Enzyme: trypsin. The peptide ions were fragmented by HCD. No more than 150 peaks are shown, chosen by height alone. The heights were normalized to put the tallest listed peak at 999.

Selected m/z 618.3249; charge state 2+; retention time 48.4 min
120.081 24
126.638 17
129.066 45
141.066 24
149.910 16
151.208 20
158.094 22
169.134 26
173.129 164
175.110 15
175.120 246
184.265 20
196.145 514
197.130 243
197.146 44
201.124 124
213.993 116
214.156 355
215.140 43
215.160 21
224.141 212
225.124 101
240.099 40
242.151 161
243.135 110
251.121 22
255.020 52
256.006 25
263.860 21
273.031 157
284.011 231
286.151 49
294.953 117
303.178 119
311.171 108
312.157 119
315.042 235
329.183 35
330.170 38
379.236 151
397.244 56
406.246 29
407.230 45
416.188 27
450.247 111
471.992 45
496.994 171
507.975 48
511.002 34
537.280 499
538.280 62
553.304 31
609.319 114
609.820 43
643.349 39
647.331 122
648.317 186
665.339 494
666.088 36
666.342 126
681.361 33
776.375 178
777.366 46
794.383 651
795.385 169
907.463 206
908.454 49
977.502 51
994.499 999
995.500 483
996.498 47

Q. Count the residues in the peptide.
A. Number of residues: 10.

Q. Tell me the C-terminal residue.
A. Arginine, R.

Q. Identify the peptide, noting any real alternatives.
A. QLSLEQSFQR
Match confidence: near certain

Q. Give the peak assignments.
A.
m/z 120.081: immonium F
m/z 158.094: y1-NH3
m/z 173.129: internal-LS-CO
m/z 175.120: y1
m/z 201.124: internal-LS
m/z 214.156: a2
m/z 215.140: internal-LE-CO
m/z 215.160: a2 iso1
m/z 224.141: b2-H2O
m/z 225.124: b2-NH3
m/z 242.151: b2
m/z 243.135: internal-LE
m/z 286.151: y2-NH3
m/z 303.178: y2
m/z 311.171: b3-H2O
m/z 312.157: b3-NH3
m/z 329.183: b3
m/z 330.170: internal-SLE
m/z 450.247: y3
m/z 537.280: y4
m/z 538.280: y4 iso1
m/z 553.304: b5-H2O
m/z 609.319: prec-H2O++
m/z 609.820: prec-H2O++ iso1
m/z 647.331: y5-H2O
m/z 648.317: y5-NH3
m/z 665.339: y5
m/z 666.342: y5 iso1
m/z 681.361: b6-H2O
m/z 776.375: y6-H2O
m/z 794.383: y6
m/z 795.385: y6 iso1
m/z 907.463: y7
m/z 994.499: y8
m/z 995.500: y8 iso1
m/z 996.498: y8 iso2

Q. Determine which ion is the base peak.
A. Assignment for m/z 994.499: y8, i.e. the last 8 residues (SLEQSFQR), charge 1+.